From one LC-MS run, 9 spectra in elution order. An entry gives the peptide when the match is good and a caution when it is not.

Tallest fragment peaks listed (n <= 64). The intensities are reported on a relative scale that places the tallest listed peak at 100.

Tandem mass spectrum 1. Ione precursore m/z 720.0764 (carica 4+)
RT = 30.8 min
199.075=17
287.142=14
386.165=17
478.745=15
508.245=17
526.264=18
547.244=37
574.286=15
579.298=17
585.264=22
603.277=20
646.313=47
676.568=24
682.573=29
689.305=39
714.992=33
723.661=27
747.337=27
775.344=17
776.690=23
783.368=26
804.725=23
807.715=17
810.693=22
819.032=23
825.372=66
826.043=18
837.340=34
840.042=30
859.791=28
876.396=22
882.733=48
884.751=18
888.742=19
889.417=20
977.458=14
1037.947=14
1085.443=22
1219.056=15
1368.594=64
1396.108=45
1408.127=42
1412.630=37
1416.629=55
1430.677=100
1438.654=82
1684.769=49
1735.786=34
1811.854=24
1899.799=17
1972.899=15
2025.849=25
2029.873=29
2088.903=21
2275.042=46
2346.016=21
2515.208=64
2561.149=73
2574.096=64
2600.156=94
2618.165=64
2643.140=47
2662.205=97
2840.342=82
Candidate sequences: no peptide assigned
Observed mass: 2876.276 Da

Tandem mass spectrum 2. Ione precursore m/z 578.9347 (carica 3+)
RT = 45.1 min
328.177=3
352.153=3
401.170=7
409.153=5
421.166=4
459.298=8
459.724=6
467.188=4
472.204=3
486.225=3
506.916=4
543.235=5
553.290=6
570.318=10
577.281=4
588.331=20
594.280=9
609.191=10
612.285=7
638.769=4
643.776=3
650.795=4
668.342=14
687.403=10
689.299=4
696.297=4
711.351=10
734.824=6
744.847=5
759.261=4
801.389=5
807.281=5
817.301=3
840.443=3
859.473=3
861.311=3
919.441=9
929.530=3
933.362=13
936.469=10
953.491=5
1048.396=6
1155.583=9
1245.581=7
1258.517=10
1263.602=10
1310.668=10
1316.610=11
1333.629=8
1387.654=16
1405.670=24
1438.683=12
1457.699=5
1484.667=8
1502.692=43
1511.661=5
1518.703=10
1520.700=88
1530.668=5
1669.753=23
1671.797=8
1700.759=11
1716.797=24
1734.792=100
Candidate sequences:
1. DVDAAYM[Oxidation]NKVELQAK + an aluminium ion in place of three protons (+23.958 Da) (site open) - probable, 90%
Observed mass: 1733.782 Da
Peaks accounted for:
401.17 → b_4
459.30 → y_4
472.20 → b_5
594.28 → y_5-H2O
612.29 → y_5
638.77 → b_11++
711.35 → y_6
801.39 → y_14-H2O++
936.47 → y_8-NH3
953.49 → y_8
1245.58 → y_10-H2O
1258.52 → b_11-H2O
1263.60 → y_10
1316.61 → y_11-H2O
1387.65 → y_12-H2O
1405.67 → y_12
1502.69 → y_13-H2O
1520.70 → y_13
1734.79 → prec

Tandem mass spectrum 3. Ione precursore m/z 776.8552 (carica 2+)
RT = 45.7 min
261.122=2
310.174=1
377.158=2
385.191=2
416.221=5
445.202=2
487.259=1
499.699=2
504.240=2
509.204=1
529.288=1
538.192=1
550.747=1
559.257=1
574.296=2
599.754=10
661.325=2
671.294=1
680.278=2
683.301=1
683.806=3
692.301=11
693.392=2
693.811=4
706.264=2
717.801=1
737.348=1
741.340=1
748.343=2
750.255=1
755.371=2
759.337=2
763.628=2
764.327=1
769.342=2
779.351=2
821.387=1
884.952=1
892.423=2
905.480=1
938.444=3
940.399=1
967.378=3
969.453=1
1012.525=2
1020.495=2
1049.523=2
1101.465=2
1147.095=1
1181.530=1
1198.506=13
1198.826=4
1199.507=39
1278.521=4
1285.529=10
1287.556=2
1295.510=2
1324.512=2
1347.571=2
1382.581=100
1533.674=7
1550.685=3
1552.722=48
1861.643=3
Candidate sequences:
1. GLPSPYNM[Dioxidation]SSAPGSR - probable, 90%
PTMs: dioxidation on M8
Mass error: -1.9 ppm
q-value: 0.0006
Protein: Desmoplakin (DSP, P15924)
Location: 2812-2826
Observed mass: 1551.696 Da
Peaks accounted for:
261.12 → int PY
416.22 → y_4
445.20 → int PSPY
487.26 → y_5
538.19 → int PYNM[Dioxidation]
574.30 → y_6
599.75 → y_11++
661.33 → y_7
683.30 → y_13-NH3++
748.34 → y_14++
1101.47 → y_10
1198.51 → y_11
1285.53 → y_12
1382.58 → y_13

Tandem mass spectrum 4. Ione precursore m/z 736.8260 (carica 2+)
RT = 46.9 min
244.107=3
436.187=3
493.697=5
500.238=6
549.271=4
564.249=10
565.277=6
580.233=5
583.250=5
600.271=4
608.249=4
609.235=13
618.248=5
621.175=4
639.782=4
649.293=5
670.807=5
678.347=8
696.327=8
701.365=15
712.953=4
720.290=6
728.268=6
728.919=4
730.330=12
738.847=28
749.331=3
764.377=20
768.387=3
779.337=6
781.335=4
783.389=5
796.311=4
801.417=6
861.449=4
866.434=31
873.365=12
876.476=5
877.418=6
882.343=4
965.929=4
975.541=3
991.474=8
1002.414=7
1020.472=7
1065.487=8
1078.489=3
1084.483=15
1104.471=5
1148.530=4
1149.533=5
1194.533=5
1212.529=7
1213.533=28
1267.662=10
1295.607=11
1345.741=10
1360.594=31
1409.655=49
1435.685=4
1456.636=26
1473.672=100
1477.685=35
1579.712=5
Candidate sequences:
1. DFALDSEESRM[Oxidation]R at M+1 - outside chance, 35%
2. something else - favoured, 65%
Observed mass: 1471.637 Da (M+1 peak)
Peaks accounted for:
565.28 → y_4
649.29 → b_6

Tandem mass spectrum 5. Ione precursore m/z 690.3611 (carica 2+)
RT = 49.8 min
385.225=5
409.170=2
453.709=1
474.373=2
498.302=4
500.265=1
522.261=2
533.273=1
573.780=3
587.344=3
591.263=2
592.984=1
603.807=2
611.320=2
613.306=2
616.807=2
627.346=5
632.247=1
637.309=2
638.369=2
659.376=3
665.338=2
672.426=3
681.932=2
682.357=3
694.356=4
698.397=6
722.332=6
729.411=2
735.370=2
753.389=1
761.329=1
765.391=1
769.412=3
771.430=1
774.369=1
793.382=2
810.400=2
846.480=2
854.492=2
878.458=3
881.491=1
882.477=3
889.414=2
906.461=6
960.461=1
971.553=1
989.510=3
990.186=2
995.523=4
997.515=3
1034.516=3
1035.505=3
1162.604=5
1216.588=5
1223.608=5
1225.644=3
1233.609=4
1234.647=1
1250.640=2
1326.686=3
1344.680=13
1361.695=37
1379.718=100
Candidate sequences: unknown
Observed mass: 1378.708 Da

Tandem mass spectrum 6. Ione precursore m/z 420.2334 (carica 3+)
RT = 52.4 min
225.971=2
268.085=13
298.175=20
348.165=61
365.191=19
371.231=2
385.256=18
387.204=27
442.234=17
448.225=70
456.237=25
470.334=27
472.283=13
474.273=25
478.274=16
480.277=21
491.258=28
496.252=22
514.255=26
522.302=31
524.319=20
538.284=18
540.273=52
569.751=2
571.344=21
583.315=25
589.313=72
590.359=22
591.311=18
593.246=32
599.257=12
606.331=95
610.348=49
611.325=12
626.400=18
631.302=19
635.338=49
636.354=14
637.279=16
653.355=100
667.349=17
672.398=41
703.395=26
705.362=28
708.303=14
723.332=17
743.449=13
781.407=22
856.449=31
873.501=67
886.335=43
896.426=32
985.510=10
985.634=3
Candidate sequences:
1. AGKEPGLQIW[Trp->Kynurenin]R - probable, 90%
PTMs: oxidation to kynurenine on W10
Mass error: -3.6 ppm
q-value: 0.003
Observed mass: 1257.678 Da
Peaks accounted for:
348.17 → y_2-NH3
365.19 → y_2
478.27 → y_3
540.27 → b_6
589.31 → y_4-NH3
606.33 → y_4
635.34 → b_7-H2O
653.36 → b_7
781.41 → b_8
856.45 → y_7-NH3
985.51 → y_8-NH3

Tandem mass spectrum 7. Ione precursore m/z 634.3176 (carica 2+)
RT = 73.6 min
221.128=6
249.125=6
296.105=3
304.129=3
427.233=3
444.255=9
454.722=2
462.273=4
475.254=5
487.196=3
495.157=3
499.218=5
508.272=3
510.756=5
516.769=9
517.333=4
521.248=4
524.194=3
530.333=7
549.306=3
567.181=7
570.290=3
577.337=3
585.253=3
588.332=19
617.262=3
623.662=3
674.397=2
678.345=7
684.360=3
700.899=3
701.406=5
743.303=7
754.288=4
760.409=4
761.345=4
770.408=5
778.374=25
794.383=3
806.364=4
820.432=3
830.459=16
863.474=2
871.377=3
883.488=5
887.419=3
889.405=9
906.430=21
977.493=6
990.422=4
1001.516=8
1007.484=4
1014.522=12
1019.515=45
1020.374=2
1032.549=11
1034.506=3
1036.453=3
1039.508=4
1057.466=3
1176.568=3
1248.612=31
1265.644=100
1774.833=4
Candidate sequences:
1. TFLQDNSW[Oxidation]IK - favoured, 75%
2. something else - outside chance, 25%
Observed mass: 1266.621 Da
Peaks accounted for:
221.13 → a_2
249.13 → b_2
462.27 → y_3
549.31 → y_4
761.35 → y_6-NH3
778.37 → y_6
806.36 → b_7
889.41 → y_7-NH3
906.43 → y_7
990.42 → b_8-H2O
1001.52 → y_8-H2O
1019.52 → y_8

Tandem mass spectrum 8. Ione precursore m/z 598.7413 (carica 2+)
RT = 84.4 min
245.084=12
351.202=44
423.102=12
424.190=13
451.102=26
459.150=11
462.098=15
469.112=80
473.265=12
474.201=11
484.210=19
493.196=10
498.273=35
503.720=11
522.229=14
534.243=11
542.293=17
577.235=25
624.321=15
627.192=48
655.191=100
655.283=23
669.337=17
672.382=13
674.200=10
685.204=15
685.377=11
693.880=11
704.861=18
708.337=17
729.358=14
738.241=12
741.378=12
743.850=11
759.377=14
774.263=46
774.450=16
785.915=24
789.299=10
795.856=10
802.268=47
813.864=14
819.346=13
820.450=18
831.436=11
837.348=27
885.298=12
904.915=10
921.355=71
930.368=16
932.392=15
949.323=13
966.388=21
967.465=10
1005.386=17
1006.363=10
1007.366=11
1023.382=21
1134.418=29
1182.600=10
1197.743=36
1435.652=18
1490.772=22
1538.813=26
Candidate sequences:
1. DAEEWFFTK, carrying an aluminium ion in place of three protons (+23.958 Da) at an undetermined site - probable, 85%
2. something else - outside chance, 15%
Protein: Keratin, type I cytoskeletal 14 (KRT14, P02533)
Location: 301-309
Observed mass: 1195.468 Da
Peaks accounted for:
451.10 → b_4-H2O
469.11 → b_4
542.29 → y_4
627.19 → a_5
655.19 → b_5
774.26 → a_6
802.27 → b_6
949.32 → b_7

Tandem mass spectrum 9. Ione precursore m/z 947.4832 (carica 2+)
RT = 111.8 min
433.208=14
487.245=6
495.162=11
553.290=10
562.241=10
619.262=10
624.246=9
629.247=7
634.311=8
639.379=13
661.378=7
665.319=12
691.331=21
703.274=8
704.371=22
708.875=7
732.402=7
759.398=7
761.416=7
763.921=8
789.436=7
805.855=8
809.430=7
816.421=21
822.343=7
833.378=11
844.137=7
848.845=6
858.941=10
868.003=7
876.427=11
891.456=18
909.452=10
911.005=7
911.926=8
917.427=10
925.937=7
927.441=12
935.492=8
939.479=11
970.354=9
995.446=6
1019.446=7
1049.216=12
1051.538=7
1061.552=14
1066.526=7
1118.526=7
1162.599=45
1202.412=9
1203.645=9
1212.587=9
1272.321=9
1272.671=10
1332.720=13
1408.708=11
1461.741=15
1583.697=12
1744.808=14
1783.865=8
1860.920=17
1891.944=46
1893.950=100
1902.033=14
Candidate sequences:
1. TW[Dioxidation]IEGLTGLSIGPDFQK - probable, 85%
2. something else - outside chance, 15%
PTMs: dioxidation on W2
Mass error: -0.1 ppm
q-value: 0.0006
Protein: Calponin-2 (CNN2, Q99439)
Location: 36-52
Observed mass: 1892.952 Da
Peaks accounted for:
433.21 → b_3
562.24 → b_4
619.26 → b_5
634.31 → y_5
691.33 → y_6
891.46 → y_8
1061.55 → y_10
1162.60 → y_11
1203.65 → b_11
1332.72 → y_13
1461.74 → y_14
1893.95 → prec

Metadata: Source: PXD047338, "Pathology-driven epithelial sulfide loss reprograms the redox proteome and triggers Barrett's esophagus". Organism of origin: Homo sapiens. Experimental condition: material: esophageal biopsy. For digestion, trypsin was used. Instrument used: timsTOF Pro 2.